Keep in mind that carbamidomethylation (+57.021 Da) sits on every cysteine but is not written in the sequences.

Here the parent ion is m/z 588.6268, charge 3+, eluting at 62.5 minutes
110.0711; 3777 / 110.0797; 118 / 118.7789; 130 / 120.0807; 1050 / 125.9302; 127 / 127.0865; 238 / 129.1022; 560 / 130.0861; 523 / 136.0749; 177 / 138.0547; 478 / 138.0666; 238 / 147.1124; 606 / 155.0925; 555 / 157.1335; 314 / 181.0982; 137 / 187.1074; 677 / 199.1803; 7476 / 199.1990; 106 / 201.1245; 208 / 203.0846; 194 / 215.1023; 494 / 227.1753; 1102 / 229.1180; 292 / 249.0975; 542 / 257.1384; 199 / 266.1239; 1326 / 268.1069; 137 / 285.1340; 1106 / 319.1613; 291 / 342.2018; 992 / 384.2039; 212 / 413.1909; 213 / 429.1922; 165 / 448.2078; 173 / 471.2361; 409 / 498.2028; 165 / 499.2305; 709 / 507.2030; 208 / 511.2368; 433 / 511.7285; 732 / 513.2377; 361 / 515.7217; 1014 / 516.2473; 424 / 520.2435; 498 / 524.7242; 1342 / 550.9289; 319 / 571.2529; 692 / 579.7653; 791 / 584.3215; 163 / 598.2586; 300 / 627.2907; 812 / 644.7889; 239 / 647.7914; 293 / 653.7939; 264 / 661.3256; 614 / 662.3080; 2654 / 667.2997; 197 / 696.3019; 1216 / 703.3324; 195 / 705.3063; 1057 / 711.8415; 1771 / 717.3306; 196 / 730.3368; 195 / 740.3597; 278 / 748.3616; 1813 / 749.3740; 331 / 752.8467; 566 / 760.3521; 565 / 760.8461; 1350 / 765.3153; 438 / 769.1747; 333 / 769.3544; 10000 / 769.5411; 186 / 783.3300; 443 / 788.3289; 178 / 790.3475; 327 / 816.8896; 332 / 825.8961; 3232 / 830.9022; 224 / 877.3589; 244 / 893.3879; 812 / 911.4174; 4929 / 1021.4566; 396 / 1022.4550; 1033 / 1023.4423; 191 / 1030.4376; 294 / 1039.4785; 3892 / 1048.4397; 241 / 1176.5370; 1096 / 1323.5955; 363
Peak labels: [(147.1124, "y1 +K"), (319.1613, "y3 +GD"), (448.2078, "y4 +E"), (661.3256, "y6 +GR"), (748.3616, "y7 +S"), (911.4174, "y8 +Y"), (1039.4785, "y9 +Q"), (520.2435, "y9(2+)"), (1176.5370, "y10 +H"), (1323.5955, "y11 +F"), (662.3080, "y11(2+)"), (711.8415, "y12(2+) +V"), (769.3544, "y13(2+) +D"), (513.2377, "y13(3+)"), (825.8961, "y14(2+) +I"), (227.1753, "b2 +LI"), (342.2018, "b3 +D"), (129.1022, "y1-H2O"), (130.0861, "y1-NH3"), (1022.4550, "y9-NH3"), (511.2368, "y9-H2O(2+)"), (511.7285, "y9-NH3(2+)"), (579.7653, "y10-H2O(2+)"), (653.7939, "y11-NH3(2+)"), (703.3324, "y12-NH3(2+)"), (760.3521, "y13-H2O(2+)"), (760.8461, "y13-NH3(2+)"), (816.8896, "y14-H2O(2+)"), (199.1803, "a2"), (187.1074, "int(DV-CO)"), (201.1245, "int(ID-CO)"), (215.1023, "int(DV)"), (229.1180, "int(ID)"), (257.1384, "int(FH-CO)"), (266.1239, "int(HQ)"), (285.1340, "int(FH)"), (384.2039, "int(VFH)"), (413.1909, "int(FHQ)"), (499.2305, "int(DVFH)"), (110.0711, "immonium H"), (120.0807, "immonium F"), (136.0749, "immonium Y")]
Best match: LIDVFHQYSGREGDK (prob. 0.99)
Mods: none; Mass error: -3.0 ppm; Explained intensity: 76%; Bonds covered: 12 of 14; Measured neutral mass: 1762.859 Da; Order taken from the database: G10-R11, G13-D14

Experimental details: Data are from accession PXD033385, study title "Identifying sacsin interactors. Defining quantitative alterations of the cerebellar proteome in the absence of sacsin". The study covers Homo sapiens and Mus musculus. The sample: strain: C57BL/6; material: cerebellum; genotype: wild type; extract: whole tissue lysate (8 M urea); method: Orbitrap Exploris 480. Proteolysis: trypsin. Precursors were fragmented using HCD.